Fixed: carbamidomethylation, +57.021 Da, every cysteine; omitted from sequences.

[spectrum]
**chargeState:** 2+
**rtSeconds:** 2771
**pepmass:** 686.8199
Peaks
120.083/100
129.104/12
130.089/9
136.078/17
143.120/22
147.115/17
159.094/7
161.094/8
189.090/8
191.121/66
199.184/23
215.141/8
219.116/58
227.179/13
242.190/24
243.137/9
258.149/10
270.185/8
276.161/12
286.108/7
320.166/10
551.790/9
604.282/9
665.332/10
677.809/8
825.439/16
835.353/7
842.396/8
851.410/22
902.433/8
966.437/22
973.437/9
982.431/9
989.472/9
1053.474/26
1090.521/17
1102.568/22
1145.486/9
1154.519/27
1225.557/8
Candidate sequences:
#1 FATSDWM[+15.9949]EIEK (99%)
Chemical formula: C61H89N13O21S | Calculated mass: 1371.6017 Da | Precursor mass error: +17.2 ppm | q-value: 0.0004 | From protein: Peptide chain release factor 3 (prfC, A0A1D2K1X5) | Precursor neutral mass: 1371.625 Da
Explained peaks: [(147.115, "y1"), (276.161, "y2"), (665.332, "y5"), (851.410, "y6"), (966.437, "y7"), (1053.474, "y8"), (1154.519, "y9"), (1225.557, "y10"), (219.116, "b2"), (320.166, "b3"), (129.104, "y1-H2O"), (130.089, "y1-NH3"), (258.149, "y2-H2O"), (989.472, "y8-CH4SO"), (1090.521, "y9-CH4SO"), (604.282, "y10-H2O^2+"), (191.121, "a2"), (677.809, "precursor-H2O^2+"), (161.094, "internal TS-CO"), (189.090, "internal TS"), (215.141, "internal EI-CO"), (243.137, "internal EI"), (120.083, "Imm-F"), (159.094, "Imm-W")]

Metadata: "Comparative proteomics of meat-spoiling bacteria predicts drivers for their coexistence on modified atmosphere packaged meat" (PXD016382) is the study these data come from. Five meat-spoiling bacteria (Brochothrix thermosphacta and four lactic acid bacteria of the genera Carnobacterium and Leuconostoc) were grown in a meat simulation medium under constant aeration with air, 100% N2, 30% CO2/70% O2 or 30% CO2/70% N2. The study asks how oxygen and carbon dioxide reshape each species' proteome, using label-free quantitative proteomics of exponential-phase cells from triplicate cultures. Sample details: material: bacterial cells; medium: meat simulation medium; time: exponential growth phase. The protein sample was treated with trypsin for digestion. Instrument: Q Exactive HF-X (fragmentation by HCD).